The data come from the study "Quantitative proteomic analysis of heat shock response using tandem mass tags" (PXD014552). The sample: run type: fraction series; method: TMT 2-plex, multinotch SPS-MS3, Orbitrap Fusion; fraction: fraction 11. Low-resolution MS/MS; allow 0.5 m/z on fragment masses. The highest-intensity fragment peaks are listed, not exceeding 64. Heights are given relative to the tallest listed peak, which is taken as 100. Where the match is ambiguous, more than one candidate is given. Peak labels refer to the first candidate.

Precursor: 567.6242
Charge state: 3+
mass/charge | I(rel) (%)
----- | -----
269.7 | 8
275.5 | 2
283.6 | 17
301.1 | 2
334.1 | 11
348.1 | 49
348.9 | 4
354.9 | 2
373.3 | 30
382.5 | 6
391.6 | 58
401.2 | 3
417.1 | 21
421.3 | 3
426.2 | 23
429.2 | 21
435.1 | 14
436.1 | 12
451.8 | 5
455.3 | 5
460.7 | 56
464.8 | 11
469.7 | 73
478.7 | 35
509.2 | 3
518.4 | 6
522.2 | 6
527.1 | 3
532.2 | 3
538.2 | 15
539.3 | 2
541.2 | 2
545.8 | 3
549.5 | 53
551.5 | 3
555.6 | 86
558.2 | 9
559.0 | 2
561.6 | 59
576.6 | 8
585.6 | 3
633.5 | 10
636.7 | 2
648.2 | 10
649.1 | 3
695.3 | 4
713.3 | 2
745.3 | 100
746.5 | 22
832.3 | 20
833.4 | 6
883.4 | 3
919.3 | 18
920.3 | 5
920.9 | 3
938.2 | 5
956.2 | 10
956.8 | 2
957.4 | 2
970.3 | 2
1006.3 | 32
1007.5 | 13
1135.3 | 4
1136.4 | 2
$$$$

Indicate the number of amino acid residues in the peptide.
13 residues.

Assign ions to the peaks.
  436.1 y3 +C[+57.0215]TR
  648.2 y5 +VL
  745.3 y6 +P
  373.3 y6^2
  832.3 y7 +S
  417.1 y7^2
  919.3 y8 +S
  460.7 y8^2
  1006.3 y9 +S
  301.1 b1 +[+229.1629]-A
  429.2 b2 +Q
  283.6 b3^2 +H
  695.3 b4 +E
  348.1 b4^2
  391.6 b5^2 +S
  435.1 b6^2 +S
  478.7 b7^2 +S
  527.1 b8^2 +P
  576.6 b9^2 +V
  633.5 b10^2 +L
  426.2 b6-H2O^2
  469.7 b7-H2O^2
  401.2 a2
  538.2 a3
  561.6 p-H2O^3
  649.1 y5 13C
  833.4 y7 13C
  920.3 y8 13C
  1007.5 y9 13C

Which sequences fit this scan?
  [+229.1629]-AQHESSSPVLC[+57.0215]TR - secure